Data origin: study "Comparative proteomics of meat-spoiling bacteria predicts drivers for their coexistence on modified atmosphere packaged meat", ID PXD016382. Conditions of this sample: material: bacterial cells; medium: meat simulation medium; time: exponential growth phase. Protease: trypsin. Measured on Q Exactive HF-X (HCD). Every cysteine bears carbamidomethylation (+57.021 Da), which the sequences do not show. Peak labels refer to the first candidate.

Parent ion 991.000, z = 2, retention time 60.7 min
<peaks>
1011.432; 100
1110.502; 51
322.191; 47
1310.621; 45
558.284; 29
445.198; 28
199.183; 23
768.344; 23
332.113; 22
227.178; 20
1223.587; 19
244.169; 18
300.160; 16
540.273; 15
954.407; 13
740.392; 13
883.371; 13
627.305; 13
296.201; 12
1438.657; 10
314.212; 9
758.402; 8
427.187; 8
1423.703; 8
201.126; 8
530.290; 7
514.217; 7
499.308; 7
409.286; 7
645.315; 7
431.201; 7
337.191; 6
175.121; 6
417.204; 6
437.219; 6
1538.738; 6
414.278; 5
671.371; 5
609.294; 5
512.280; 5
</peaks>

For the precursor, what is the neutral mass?
It is 1979.985 Da, since (m/z − 1.00728) × 2 gives that value.

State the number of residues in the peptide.
18 residues in total.

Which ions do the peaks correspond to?
175.121: y1+; 199.183: a2+; 201.126: internal-LS; 227.178: b2+; 296.201: b3-H2O+; 314.212: b3+; 322.191: y2+; 332.113: internal-SED; 437.219: y3+; 445.198: internal-LSED; 530.290: a5+; 540.273: b5-H2O+; 558.284: b5+; 671.371: b6+; 740.392: b7-H2O+; 758.402: b7+; 768.344: y6+; 883.371: y7+; 954.407: y8+; 1011.432: y9+; 1110.502: y10+; 1223.587: y11+; 1310.621: y12+; 1423.703: y13+; 1538.738: y14+

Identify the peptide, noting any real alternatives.
ILSEDISLVGADAMEDFR (prob. 99%)
Likely interfering peptide: EGLMICCEEAFLDGIPK (2+, m/z 991.47): 244.169: y2+; 300.160: b3+; 414.278: y4+; 431.201: b4+; 1438.657: y12+